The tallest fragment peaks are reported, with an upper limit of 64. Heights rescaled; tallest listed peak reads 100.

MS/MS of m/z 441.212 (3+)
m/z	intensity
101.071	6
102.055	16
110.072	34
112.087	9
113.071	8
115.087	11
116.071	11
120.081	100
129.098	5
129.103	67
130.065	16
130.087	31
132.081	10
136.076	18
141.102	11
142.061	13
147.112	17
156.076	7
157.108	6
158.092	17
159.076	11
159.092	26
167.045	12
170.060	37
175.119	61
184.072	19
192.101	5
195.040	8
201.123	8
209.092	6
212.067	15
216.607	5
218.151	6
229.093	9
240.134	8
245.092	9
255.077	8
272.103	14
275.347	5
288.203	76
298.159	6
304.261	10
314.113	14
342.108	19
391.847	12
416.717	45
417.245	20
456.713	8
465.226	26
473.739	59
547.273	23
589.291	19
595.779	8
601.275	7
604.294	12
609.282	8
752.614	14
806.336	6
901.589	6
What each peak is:
102.055 immonium E
112.087 immonium R-17
120.081 immonium F
157.108 y1-18
158.092 y1-17
175.119 y1
212.067 b2-17
229.093 b2
288.203 y2
416.717 y7(2+)
417.245 y3
465.226 y8-17(2+)
473.739 y8(2+)
547.273 y9(2+)
589.291 y5
595.779 y10-17(2+)
604.294 y10(2+)
Candidates: {"NNFNSRGDELR": 0.99}
Chemical formula: C53H84N20O20 | Monoisotopic mass: 1320.6171 Da | Share of listed intensity explained: 48% | Residues whose order the peaks leave open: S5-R6, G7-D8

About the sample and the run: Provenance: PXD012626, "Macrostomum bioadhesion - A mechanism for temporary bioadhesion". Sampled organism(s): Macrostomum lignano. Recorded for this sample: strain: DV1. Digested with trypsin. Peptides were fragmented with HCD and the spectra were recorded on Q Exactive.